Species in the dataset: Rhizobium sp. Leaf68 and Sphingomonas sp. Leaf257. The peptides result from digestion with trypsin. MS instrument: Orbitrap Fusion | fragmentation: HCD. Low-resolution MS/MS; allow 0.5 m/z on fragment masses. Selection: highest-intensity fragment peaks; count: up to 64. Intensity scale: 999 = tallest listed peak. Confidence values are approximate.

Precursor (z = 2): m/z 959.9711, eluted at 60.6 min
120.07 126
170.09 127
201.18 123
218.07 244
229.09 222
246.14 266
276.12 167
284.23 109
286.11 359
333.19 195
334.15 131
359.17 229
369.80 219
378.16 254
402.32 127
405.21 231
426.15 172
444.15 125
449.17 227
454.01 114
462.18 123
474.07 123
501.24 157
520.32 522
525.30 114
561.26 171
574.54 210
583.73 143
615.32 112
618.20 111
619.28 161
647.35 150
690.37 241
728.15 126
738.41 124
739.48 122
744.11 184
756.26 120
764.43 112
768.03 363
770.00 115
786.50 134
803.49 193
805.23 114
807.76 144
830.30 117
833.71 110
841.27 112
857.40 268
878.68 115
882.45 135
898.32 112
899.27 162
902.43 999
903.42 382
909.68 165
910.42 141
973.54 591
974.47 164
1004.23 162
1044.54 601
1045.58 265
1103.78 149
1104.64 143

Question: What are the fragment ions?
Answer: F immonium at 120.07; a2 or y2-NH3 at 201.18; y2 at 218.07; b2 at 229.09; b3 at 286.11; y3 at 378.16; a4 at 405.21; y4 at 449.17; y5 at 520.32; b5 at 561.26; b6 at 618.20; y6 at 619.28; y7 at 690.37; y16^2 at 744.11; b9-H2O at 857.40; y9 at 902.43; y9+i at 903.42; y19^2 at 910.42; y10 at 973.54; y10+i at 974.47; y11 at 1044.54; y11+i at 1045.58

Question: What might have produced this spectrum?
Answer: VEGFQGSGLAAPDAVAAC(cam)AK
Match confidence: 99%

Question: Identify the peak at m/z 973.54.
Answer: Identity of m/z 973.54: y10 - the last 10 residues (APDAVAACAK), charge 1+.

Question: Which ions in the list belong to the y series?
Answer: y2, y3, y4, y5, y6, y7, y9, y10, y11, y16 and y19.

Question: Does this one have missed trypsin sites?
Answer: The peptide contains none.